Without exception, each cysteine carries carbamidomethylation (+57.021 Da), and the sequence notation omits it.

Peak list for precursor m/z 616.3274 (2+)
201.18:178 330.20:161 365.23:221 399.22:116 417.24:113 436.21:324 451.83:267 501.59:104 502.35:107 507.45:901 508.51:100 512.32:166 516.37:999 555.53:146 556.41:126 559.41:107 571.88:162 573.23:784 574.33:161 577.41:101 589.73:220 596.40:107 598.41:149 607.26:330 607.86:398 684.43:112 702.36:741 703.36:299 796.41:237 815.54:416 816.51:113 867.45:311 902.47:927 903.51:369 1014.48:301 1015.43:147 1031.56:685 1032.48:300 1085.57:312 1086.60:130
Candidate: SLESLEHAFAK (0.99)
Error: +12.8 ppm
Precursor neutral mass: 1230.640 Da
Marked peaks: 201.18 b2 | 330.20 b3 | 365.23 y3 | 399.22 b4-H2O | 417.24 b4 | 436.21 y4 | 451.83 y8++ | 502.35 a5 | 512.32 b5-H2O | 516.37 y9++ | 573.23 y5 | 574.33 y5 isotope | 607.26 precursor-H2O++ | 684.43 y6-H2O | 702.36 y6 | 703.36 y6 isotope | 796.41 b7 | 815.54 y7 | 816.51 y7 isotope | 867.45 b8 | 902.47 y8 | 903.51 y8 isotope | 1014.48 b9 | 1015.43 b9 isotope | 1031.56 y9 | 1032.48 y9 isotope | 1085.57 b10 | 1086.60 b10 isotope

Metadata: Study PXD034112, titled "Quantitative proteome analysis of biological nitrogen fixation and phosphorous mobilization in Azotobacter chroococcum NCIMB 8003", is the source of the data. Label-free quantitative proteomics of the free-living diazotroph Azotobacter chroococcum grown under nitrogen-fixing (diazotrophic) and/or phosphorus-mobilizing conditions. Cells were sampled at matched growth and consumption rates to compare proteome changes between conditions. The dataset was later reanalysed to test how statistical methods affect functional enrichment. Sample details: organism: Azotobacter chroococcum; strain: NCIMB 8003; material: cells. Proteolysis: trypsin. Precursors were fragmented using CID; instrument: Orbitrap Fusion. Fragment masses are of low resolution, good to about 0.5 m/z.